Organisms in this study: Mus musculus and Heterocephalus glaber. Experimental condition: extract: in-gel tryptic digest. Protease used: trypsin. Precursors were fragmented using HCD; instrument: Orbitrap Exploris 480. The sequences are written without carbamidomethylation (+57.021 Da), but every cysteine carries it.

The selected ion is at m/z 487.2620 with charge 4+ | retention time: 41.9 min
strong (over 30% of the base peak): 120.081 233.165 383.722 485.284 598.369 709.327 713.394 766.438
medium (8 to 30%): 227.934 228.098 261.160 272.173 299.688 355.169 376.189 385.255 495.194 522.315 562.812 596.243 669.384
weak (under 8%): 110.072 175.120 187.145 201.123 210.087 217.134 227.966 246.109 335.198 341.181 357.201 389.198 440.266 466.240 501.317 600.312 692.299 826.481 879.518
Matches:
- LTHNQDLGSTIPFHIPR 0.99
Modifications: none
Molecular formula: C87H136N26O25
Monoisotopic mass: 1945.0170 Da
Precursor mass error: +1.0 ppm
Explained intensity: 48%
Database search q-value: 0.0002
Protein's organism: Heterocephalus glaber
Residues whose order the peaks leave open: L1-N4, Q5-D6, G8-T10
Ions assigned: 766.438 -> y6 | 383.722 -> y6(2+) | 120.081 -> F immonium | 709.327 -> b6 | 228.098 -> internal-GST-18 | 355.169 -> b6(2+) | 522.315 -> y4 | 272.173 -> y2 | 669.384 -> y5 | 562.812 -> y10(2+) | 495.194 -> internal-HNQD | 385.255 -> y3 | 692.299 -> b6-17 | 110.072 -> H immonium | 175.120 -> y1 | 187.145 -> a2 | 246.109 -> internal-GST | 466.240 -> b4 | 879.518 -> y7 | 440.266 -> y7(2+) | 335.198 -> y5(2+)